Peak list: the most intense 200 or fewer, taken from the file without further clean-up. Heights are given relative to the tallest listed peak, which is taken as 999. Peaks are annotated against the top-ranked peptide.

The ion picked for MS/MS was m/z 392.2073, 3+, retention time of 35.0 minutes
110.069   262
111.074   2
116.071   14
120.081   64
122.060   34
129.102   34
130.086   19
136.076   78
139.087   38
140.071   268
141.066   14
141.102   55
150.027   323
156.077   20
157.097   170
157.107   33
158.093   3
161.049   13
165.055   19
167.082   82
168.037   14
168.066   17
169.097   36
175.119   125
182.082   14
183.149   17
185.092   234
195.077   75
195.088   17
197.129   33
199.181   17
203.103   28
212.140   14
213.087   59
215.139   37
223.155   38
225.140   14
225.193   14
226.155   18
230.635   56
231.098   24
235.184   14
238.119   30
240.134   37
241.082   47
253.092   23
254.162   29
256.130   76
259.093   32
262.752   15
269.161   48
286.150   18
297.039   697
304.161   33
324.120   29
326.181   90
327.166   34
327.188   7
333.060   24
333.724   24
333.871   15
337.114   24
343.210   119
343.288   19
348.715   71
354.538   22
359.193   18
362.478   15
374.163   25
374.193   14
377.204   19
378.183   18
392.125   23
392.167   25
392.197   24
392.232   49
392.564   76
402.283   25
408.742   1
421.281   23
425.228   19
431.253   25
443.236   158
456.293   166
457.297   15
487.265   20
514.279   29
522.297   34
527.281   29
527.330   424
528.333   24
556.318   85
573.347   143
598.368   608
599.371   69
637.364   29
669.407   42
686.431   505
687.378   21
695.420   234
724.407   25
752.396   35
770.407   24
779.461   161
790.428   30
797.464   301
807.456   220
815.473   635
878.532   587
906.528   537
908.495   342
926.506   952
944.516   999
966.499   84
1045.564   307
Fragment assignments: 175.119: y1 +R; 304.161: y2 +E; 230.635: y3(2+) +R; 573.347: y4 +I; 686.431: y5 +L; 815.473: y6 +E; 944.516: y7 +E; 1045.564: y8 +T; 231.098: b2 +ET; 157.107: y1-H2O; 158.093: y1-NH3; 286.150: y2-H2O; 443.236: y3-NH3; 556.318: y4-NH3; 669.407: y5-NH3; 797.464: y6-H2O; 926.506: y7-H2O; 514.279: y8-H2O(2+); 213.087: b2-H2O; 203.103: a2
Match: ETEELIRER, 99%
Monoisotopic mass: 1173.5990 Da
Precursor mass error: +0.9 ppm
Intensity explained: 37%
Backbone bonds with an ion: 8 of 8
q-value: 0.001
Protein match: Protein PML (PML, P29590)
Protein's organism: Homo sapiens
Order not shown by the fragments: none

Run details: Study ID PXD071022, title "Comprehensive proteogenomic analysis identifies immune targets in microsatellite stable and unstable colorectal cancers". The sample was sourced from Homo sapiens. Sample conditions: material: primary tumor tissue (colon); clinical group: colorectal adenocarcinoma; extract: HLA class I peptides (W6/32 immunoprecipitation). No protease was added before measurement. The instrument was Orbitrap Ascend.